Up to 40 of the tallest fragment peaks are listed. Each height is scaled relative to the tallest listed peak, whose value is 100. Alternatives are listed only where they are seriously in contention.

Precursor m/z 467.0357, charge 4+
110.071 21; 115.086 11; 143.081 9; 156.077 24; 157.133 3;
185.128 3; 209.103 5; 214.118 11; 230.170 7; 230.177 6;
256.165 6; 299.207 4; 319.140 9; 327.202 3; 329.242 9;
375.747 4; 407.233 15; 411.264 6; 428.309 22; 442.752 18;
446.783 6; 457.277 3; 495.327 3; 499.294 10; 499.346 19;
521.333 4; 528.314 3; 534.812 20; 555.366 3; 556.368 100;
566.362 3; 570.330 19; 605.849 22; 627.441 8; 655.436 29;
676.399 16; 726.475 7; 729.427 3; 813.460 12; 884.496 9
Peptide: (+229.16)-VVAGVAAALAHK(+229.16)YH
Probability: 0.99
Mods: a TMT 6/10/11-plex tag on the N-terminus and a TMT 6/10/11-plex tag on K12
Formula: C81[13C]8H143N21[15N]2O20
Calculated mass: 1864.1089 Da
Bond coverage: 13 of 13
Measured neutral mass: 1864.114 Da
What each peak is:
* 156.08 = y1
* 319.14 = y2
* 676.40 = y3
* 813.46 = y4
* 407.23 = y4²⁺
* 884.50 = y5
* 442.75 = y5²⁺
* 499.29 = y6²⁺
* 534.81 = y7²⁺
* 570.33 = y8²⁺
* 605.85 = y9²⁺
* 329.24 = b1
* 428.31 = b2
* 499.35 = b3
* 556.37 = b4
* 655.44 = b5
* 726.48 = b6
* 627.44 = a5
* 115.09 = int AA-CO
* 143.08 = int AA
* 157.13 = int AL-CO
* 185.13 = int AL
* 209.10 = int AH
* 214.12 = int AAA
* 256.17 = int AAL
* 327.20 = int VAGV
* 495.33 = int HK(+229.16)
* 521.33 = int K(+229.16)Y
* 566.36 = int AHK(+229.16)
* 729.43 = int AHK(+229.16)Y
* 110.07 = Imm-H
* 230.17 = intact tag

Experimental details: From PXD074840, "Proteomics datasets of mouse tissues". Source species: Mus musculus. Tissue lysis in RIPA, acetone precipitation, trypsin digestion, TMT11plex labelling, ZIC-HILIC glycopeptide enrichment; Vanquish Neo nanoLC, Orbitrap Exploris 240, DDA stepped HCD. Experimental condition: strain: C57BL/6N; sex: male and female mixed in TMT set. Cleavage enzyme: trypsin. Instrument = Orbitrap Exploris 240; fragmentation = HCD.